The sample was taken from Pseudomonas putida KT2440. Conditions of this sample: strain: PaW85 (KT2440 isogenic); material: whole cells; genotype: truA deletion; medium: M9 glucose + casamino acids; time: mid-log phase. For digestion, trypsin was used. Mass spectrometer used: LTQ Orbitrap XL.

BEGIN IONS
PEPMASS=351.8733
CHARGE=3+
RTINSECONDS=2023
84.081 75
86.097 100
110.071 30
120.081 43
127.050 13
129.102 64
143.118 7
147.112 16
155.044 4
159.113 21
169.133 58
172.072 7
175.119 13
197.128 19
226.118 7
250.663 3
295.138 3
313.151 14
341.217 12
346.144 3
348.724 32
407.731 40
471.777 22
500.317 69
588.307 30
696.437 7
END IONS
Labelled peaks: 147.11 = y1 | 500.32 = y4 | 250.66 = y4++ | 696.44 = y6 | 348.72 = y6++ | 172.07 = b2 | 129.10 = y1-H2O | 155.04 = b2-NH3 | 84.08 = imm(K-NH3)
Candidates, best first:
#1 GNSVPVPQKK | 90%
Modified residues: none
Molecular formula: C46H80N14O14
Theoretical neutral mass: 1052.5978 Da
Mass error: +0.2 ppm
Share of listed intensity explained: 39%
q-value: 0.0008
Organism: Pseudomonas putida